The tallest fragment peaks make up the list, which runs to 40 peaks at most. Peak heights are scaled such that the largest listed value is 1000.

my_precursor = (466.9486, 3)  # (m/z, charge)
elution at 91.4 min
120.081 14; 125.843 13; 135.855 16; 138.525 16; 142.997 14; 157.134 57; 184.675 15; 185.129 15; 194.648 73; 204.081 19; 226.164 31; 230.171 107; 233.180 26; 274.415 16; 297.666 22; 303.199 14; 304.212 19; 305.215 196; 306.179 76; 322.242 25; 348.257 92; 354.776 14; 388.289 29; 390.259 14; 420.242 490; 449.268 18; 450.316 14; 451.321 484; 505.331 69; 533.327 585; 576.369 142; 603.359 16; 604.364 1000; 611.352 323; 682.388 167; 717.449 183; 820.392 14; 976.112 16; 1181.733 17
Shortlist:
- (+304.21)-DLALAC(+57.02)K(+304.21): highly likely, 95%
Intensity explained: 86% | Residues the ladder does not order: none
Explained peaks:
  604.364 b3
  533.327 b2
  420.242 b1
  451.321 y1
  611.352 y2
  305.215 intact tag
  717.449 b4
  682.388 y3
  576.369 a3
  306.179 y2(2+)
  505.331 a2
  157.134 internal LA-28
  226.164 y1(2+)
  297.666 y2-17(2+)
  185.129 internal LA

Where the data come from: The sample was obtained from Rattus norvegicus. Experimental condition: material: whole brain. Peptides were generated by digestion with trypsin. Which instrument and fragmentation? Orbitrap Fusion and HCD.